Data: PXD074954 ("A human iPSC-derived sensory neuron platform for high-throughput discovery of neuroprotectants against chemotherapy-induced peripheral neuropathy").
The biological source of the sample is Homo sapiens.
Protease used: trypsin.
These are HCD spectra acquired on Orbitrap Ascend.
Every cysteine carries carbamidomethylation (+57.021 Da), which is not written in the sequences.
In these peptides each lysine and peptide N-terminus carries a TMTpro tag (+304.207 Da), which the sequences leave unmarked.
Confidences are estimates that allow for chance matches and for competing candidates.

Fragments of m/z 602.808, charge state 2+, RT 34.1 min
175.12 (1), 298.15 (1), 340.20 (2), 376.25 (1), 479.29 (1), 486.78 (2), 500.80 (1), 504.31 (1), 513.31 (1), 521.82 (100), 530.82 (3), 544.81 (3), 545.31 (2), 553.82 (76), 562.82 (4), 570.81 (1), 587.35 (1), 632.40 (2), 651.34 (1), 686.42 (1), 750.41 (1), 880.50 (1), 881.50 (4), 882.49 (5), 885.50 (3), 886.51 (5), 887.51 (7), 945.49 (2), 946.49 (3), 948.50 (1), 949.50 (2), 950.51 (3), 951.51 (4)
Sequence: AQM[Oxidation]VLS[Phospho]R
Conf.: 0.99
Modified residues: oxidation on M3 and phosphorylation on S6
Cleavages seen: 5 of 6
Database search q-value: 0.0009
Protein: Protein scribble homolog (SCRIB, Q14160)
Observed mass: 1203.601 Da
Residues the ladder does not order: L5-S6
Peak assignments: y1 (175.12), b1 (376.25), b2 (504.31), b3 (651.34), b4 (750.41), b3-64 (587.35), b4-64 (686.42), precursor-98(2+) (553.82), precursor-64(2+) (570.81)